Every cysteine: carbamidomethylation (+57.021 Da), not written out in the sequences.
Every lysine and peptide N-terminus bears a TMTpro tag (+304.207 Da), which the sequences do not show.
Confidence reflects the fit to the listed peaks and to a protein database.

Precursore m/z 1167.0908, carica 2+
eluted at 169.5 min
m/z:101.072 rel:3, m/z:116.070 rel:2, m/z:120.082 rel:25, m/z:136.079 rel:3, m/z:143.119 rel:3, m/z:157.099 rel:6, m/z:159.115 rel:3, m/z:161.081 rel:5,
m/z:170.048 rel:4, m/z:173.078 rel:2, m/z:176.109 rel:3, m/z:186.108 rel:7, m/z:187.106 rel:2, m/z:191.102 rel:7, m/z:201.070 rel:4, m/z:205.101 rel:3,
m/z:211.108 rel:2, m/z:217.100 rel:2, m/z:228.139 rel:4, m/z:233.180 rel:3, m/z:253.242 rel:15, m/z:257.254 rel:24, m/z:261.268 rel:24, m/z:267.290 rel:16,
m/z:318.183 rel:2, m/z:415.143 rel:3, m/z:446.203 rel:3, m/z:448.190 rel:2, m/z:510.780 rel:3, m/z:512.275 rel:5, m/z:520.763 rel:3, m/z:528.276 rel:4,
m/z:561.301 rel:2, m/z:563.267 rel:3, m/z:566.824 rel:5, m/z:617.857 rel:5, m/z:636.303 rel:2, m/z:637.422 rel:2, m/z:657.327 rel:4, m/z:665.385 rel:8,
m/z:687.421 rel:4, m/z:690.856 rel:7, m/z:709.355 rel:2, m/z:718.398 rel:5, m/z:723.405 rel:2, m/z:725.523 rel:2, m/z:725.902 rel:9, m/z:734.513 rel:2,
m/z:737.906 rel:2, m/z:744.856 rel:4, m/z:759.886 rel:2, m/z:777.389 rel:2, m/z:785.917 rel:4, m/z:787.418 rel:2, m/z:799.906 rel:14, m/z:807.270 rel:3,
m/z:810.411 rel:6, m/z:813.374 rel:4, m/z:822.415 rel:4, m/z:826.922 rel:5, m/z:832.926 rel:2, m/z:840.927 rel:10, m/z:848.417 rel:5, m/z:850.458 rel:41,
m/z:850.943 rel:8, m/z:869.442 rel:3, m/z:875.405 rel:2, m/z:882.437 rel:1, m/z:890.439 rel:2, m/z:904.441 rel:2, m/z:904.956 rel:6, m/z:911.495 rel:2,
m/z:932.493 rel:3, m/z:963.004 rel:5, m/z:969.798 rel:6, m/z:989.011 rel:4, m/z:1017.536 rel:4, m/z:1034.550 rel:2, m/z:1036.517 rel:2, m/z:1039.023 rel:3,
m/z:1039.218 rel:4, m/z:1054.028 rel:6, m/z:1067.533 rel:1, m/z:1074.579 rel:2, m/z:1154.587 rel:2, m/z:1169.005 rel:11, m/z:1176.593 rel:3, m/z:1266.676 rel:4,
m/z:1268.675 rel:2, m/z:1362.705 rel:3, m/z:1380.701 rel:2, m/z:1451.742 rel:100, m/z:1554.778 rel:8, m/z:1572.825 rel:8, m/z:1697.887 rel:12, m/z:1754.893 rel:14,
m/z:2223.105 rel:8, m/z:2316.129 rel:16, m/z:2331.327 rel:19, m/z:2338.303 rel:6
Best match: VNFGQSTDLNAFVGAVSMTA
Conf.: leaning
Matched peaks: 101.072 (imm(Q)) | 120.082 (imm(F)) | 191.102 (y2) | 318.183 (int AFV) | 636.303 (y7) | 665.385 (b3) | 850.458 (b5) | 882.437 (y9) | 1067.533 (y11) | 1266.676 (b9) | 1362.705 (b10-H2O) | 1380.701 (b10) | 1451.742 (b11) | 1697.887 (b13) | 1754.893 (b14)

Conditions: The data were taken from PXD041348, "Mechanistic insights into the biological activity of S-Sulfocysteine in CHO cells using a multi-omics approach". Material from Cricetulus griseus was analysed. Sample conditions: run type: fraction series; strain: CHO-K1 GS; material: cells; extract: tryptic peptides, high pH reversed-phase fraction; fraction: fraction 4. The protein sample was treated with trypsin for digestion. Mass spectrometer: timsTOF Pro.